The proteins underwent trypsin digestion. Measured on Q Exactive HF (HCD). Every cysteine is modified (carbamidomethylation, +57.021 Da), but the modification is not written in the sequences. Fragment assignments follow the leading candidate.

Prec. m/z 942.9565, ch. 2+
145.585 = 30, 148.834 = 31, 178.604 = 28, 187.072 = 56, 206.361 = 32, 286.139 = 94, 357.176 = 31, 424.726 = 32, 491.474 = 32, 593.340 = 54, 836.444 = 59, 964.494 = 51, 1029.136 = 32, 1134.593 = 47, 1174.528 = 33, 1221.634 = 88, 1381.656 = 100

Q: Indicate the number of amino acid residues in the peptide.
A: Length: 17 residues.

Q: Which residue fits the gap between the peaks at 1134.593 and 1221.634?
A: Subtraction gives 87.041, which matches the residue mass of serine (S) (87.032).

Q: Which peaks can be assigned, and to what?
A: b2 187.07; b3 286.14; b4 357.18; y5 593.34; y7 836.44; y8 964.49; y10 1134.59; y11 1221.63; y12 1381.66

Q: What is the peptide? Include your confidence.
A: GEVAFCSGLQGWGFTLR
Reliability: 0.99

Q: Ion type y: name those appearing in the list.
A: y5, y7, y8, y10, y11 and y12.

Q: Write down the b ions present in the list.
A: b2, b3 and b4.

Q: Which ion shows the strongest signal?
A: The ion at m/z 1381.656 is y12, corresponding to the last 12 residues (CSGLQGWGFTLR), charge 1+.

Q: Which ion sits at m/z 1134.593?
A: It is y10 at m/z 1134.593: the last 10 residues (GLQGWGFTLR), charge 1+.